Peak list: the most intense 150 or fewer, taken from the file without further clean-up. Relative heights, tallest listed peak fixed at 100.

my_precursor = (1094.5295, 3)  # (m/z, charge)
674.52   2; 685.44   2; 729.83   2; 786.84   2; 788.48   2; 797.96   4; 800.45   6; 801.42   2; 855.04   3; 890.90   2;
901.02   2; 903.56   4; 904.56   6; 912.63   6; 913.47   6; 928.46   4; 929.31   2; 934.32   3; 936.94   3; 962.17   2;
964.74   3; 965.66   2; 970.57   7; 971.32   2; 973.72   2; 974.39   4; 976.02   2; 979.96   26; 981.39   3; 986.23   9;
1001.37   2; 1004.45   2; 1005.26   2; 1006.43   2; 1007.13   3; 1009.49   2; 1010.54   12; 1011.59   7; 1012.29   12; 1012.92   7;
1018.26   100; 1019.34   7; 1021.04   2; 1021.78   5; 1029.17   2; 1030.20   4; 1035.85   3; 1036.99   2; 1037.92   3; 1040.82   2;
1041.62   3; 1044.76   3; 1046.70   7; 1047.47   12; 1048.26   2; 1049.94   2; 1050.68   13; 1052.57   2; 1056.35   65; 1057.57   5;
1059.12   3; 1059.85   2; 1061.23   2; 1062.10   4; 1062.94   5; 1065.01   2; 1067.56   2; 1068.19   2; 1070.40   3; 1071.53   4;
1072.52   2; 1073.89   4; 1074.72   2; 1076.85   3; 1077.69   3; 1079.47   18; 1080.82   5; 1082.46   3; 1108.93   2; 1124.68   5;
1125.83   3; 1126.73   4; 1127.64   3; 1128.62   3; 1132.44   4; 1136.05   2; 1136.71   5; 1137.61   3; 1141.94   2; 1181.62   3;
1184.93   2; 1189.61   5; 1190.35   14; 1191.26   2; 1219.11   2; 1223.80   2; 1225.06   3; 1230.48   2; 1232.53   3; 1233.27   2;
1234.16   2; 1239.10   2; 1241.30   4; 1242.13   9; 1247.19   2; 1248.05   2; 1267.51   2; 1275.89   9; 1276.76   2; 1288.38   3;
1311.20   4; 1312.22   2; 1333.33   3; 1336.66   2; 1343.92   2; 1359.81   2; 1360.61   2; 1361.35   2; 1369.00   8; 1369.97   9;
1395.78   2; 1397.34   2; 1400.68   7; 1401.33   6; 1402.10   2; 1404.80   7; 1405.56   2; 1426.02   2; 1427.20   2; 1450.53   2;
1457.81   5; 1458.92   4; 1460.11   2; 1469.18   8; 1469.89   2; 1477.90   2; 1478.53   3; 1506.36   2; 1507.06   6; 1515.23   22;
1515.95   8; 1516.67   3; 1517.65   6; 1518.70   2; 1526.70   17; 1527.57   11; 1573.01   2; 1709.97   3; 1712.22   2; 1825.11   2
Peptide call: TKPFAWGDGN(+0.98)HTLFHNPHVNPLPTGYEHP
Probability correct: 0.30
Other contenders: TKPFAWGDGNHTLFHNPHVNPLPTGYEHP via the M+1 peak, probability 0.25; TKPFAWGDGNHTLFHN(+0.98)PHVNPLPTGYEHP, probability 0.20; something else, probability 0.25
Marked peaks, assuming the first: y7 at 800.45, y7 isotope at 801.42, b8 at 903.56, y26-18^3+ at 979.96, y26^3+ at 986.23, y9 at 1010.54, y9 isotope at 1011.59, y27-18^3+ at 1012.29, y27^3+ at 1018.26, a10 at 1047.47, b28^3+ at 1056.35, b19^2+ at 1079.47, y10 at 1124.68, y10 isotope at 1125.83, y21^2+ at 1190.35, y23^2+ at 1275.89, y24^2+ or b25^2+ at 1369.00, y13 at 1457.81, y13 isotope at 1458.92, y26-18^2+ at 1469.18, b27^2+ at 1515.23, y27^2+ at 1526.70

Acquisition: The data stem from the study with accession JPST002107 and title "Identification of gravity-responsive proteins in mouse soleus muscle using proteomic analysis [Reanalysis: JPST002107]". The sample was obtained from Mus musculus. The peptides result from digestion with trypsin. The peptide ions were fragmented by CID; the mass spectrometer was LTQ Orbitrap Elite. Fragment tolerance: 0.5 m/z.